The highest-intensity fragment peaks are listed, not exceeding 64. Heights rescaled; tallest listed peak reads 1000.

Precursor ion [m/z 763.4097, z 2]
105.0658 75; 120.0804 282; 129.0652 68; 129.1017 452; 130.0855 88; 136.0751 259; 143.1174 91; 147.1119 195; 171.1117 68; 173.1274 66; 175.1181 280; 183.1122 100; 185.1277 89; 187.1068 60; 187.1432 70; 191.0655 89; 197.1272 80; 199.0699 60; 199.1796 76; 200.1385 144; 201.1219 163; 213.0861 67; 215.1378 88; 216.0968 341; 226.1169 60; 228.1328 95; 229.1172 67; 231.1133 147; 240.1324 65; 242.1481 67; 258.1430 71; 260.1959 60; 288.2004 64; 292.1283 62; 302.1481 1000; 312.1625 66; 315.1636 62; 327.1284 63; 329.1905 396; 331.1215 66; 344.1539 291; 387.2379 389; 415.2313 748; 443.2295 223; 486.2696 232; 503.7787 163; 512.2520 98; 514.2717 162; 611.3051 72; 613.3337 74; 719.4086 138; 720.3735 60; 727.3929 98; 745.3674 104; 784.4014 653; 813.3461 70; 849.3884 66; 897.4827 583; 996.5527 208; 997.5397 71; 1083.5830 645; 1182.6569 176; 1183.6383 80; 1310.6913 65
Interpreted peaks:
175.1181 y1 +R
329.1905 y3 +PG
514.2717 y5 +AN
613.3337 y6 +V
727.3929 y7 +N
784.4014 y8 +G
897.4827 y9 +L
996.5527 y10 +V
1182.6569 y12 +VS
1310.6913 y13 +Q
216.0968 b2 +SQ
344.1539 b3 +Q
443.2295 b4 +V
1083.5830 b11
312.1625 y3-NH3
199.0699 b2-NH3
327.1284 b3-NH3
512.2520 b5-H2O
611.3051 b6-H2O
415.2313 a4
315.1636 internal QVS
Proposed peptides: {"SQQVSVLGNVANPGR": "high"}
Elemental formula: C63H108N22O22 | Calculated monoisotopic mass: 1524.8009 Da | Precursor error: +2.6 ppm | Intensity explained: 48% | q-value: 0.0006 | Observed mass: 1524.805 Da | Order not shown by the fragments: S1-Q2, P13-G14

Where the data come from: The proteins were cleaved with trypsin. Run on Q Exactive Plus, fragmented with HCD.